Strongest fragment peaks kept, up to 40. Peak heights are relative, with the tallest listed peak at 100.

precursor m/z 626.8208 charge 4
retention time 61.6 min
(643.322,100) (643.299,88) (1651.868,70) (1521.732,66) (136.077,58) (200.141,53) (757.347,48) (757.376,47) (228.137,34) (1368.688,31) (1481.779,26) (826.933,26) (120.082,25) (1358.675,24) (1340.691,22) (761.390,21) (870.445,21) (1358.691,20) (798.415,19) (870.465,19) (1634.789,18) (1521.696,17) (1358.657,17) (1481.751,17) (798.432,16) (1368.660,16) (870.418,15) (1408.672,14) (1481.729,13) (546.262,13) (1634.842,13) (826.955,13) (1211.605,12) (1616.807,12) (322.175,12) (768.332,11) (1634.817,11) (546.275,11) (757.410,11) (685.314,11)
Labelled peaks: 546.262 (y5), 643.322 (y6 +P), 757.347 (y7 +N), 870.445 (y8 +L), 1481.729 (y13), 798.415 (b7), 1211.605 (b12), 1358.675 (b13 +F), 1521.732 (b14 +Y), 1634.817 (b15 +I), 1616.807 (b15-H2O), 120.082 (F immonium), 136.077 (Y immonium)
Potential peptides:
1. IGDVYHIPAGSTFYILNPGEGQR	90%
Mods: none
Formula: C114H170N30O34
Monoisotopic mass: 2503.2496 Da
Backbone bonds with an ion: 9 of 22
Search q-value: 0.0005
Order not shown by the fragments: I1-I7, P8-G10, S11-T12, G19-R23

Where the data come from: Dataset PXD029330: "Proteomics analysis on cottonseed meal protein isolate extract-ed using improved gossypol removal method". Organism: Gossypium hirsutum. Protease for the digest: trypsin. For these measurements the instrument was TripleTOF 6600.